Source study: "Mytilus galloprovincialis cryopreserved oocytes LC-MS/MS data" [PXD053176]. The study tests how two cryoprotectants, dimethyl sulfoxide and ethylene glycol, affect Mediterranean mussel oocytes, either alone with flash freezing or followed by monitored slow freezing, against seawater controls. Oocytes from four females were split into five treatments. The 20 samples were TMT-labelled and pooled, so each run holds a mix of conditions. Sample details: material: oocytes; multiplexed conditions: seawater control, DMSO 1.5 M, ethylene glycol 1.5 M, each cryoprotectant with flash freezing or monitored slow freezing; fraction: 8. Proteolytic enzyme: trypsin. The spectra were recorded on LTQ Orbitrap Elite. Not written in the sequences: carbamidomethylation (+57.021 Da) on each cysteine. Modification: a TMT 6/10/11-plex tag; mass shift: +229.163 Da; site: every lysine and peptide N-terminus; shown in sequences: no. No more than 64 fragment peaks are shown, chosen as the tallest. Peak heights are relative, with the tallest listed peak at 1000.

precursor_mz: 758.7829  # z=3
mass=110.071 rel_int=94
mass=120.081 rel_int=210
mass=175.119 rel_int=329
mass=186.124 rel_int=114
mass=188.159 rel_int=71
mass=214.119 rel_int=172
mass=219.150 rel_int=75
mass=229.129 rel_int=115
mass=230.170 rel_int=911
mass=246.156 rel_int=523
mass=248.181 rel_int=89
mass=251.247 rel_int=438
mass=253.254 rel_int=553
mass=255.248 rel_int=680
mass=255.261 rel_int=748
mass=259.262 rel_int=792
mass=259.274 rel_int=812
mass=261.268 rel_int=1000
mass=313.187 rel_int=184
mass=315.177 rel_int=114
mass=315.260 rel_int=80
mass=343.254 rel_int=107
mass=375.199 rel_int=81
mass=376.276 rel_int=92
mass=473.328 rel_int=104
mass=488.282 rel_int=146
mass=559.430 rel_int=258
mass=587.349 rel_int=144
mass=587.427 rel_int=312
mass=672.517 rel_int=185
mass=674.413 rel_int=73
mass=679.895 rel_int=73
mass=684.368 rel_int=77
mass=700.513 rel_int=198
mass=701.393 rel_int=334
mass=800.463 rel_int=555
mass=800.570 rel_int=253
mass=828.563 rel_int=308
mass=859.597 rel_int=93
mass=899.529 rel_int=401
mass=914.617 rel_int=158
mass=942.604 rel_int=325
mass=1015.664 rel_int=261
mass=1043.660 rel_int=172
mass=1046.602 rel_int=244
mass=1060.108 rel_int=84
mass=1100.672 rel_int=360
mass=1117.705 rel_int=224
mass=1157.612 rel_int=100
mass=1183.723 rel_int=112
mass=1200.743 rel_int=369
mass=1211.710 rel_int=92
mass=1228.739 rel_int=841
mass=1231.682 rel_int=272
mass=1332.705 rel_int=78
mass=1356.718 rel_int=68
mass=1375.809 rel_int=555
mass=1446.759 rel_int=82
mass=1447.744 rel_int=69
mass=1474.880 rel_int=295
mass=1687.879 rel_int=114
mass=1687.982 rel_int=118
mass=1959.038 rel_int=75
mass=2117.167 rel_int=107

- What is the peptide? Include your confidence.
  KLQNTGQFVVNVLEAR, probability 99%

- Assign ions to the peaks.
  175.119: y1, 246.156: y2, 375.199: y3, 488.282: y4, 587.349: y5, 701.393: y6, 800.463: y7, 899.529: y8, 1046.602: y9, 1231.682: y11, 1446.759: y13, 587.427: b1, 700.513: b2, 828.563: b3, 942.604: b4, 1043.660: b5, 1100.672: b6, 1228.739: b7, 1375.809: b8, 1474.880: b9, 1687.982: b11, 229.129: y2-17, 684.368: y6-17, 1211.710: b7-17, 679.895: b8-17^2, 559.430: a1, 672.517: a2, 800.570: a3, 914.617: a4, 1015.664: a5, 1200.743: a7, 186.124: int. VN-28, 214.119: int. VN, 313.187: int. VVN, 120.081: imm F, 230.170: whole tag

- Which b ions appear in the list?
  b1, b2, b3, b4, b5, b6, b7, b8, b9 and b11.